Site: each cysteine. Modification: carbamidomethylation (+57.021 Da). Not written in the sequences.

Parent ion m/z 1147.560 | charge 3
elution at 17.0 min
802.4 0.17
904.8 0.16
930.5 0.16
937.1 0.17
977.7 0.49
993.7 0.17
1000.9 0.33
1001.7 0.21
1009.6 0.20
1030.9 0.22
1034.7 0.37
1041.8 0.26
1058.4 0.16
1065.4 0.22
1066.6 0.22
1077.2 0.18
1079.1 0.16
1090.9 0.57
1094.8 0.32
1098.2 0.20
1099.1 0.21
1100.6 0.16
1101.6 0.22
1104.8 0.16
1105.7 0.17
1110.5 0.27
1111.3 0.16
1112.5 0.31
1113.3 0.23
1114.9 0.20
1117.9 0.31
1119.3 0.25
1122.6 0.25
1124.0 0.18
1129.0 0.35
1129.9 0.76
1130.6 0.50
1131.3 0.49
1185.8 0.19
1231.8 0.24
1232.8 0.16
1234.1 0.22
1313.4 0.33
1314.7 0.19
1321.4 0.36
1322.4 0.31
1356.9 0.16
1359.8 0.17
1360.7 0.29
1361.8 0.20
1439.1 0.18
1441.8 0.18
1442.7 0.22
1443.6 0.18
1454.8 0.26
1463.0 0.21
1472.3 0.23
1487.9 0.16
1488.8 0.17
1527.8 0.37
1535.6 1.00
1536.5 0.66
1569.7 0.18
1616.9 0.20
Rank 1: LVQQQHLQQQQQQQQQQQQQQGDQQPEK (90%)
Modifications: none; Molecular formula: C140H226N50O52; Share of listed intensity explained: 20%; Cleavages seen: 8 of 27; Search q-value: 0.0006; Protein: Uncharacterized protein (CHLRE_12g541100v5, A8IYV9); Neutral mass: 3439.658 Da
Fragment ions: 977.7 = y16(2+), 1000.9 = b16(2+), 1041.8 = y17(2+), 1077.2 = y26(3+), 1105.7 = y18(2+), 1129.0 = b18(2+), 1231.8 = b10, 1232.8 = b10 isotope, 1313.4 = y11, 1359.8 = b11, 1441.8 = y12, 1487.9 = b12, 1488.8 = b12 isotope, 1569.7 = y13

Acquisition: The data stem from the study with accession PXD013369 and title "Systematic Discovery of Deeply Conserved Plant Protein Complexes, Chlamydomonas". Organism of origin: Chlamydomonas reinhardtii. Experimental condition: run type: fraction series; material: whole cells; fraction: 50. The peptides come from proteins digested with trypsin. Fragmented by CID. Low-resolution MS/MS; allow 0.5 m/z on fragment masses.